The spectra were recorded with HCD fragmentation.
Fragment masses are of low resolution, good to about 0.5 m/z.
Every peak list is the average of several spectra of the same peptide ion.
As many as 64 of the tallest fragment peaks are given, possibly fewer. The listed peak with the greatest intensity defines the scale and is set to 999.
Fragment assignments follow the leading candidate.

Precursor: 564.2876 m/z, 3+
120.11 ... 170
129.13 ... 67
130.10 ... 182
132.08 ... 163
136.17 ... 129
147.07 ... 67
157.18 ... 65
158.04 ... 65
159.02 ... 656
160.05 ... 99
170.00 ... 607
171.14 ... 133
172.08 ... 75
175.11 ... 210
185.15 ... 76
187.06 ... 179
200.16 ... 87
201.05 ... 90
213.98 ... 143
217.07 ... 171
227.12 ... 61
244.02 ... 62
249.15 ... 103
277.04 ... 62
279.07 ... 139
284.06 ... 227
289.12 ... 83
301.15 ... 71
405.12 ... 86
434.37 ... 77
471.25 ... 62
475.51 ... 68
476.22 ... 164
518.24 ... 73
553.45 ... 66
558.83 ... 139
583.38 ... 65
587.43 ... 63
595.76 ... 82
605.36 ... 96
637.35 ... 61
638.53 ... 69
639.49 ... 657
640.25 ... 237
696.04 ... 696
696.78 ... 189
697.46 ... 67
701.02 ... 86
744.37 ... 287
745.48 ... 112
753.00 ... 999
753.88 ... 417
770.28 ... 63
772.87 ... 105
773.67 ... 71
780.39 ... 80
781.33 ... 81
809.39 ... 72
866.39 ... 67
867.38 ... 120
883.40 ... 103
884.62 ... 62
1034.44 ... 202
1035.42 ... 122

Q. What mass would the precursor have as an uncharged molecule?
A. 1689.841 Da, where the mass equals 3 times (m/z − 1.00728).

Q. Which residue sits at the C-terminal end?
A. R = arginine.

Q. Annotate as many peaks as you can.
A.
175.11,y1 +R
476.22,y4 +AVM
605.36,y5 +E
809.39,y7 +GF
1034.44,y9 +PQ
595.76,y10++ +R
639.49,y11++ +S
696.04,y12++ +I
753.00,y13++ +N
301.15,b2 +WN
157.18,y1-H2O
289.12,y2-NH3
284.06,b2-NH3
405.12,y3 or y7++
120.11,imm F
159.02,imm W
1035.42,y9 isotope

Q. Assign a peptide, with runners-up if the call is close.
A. WNISRPQGFEAVMR, confident

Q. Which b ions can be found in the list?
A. b2.

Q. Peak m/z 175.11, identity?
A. m/z 175.11 is due to y1, that is, the last residue (R), charge 1+.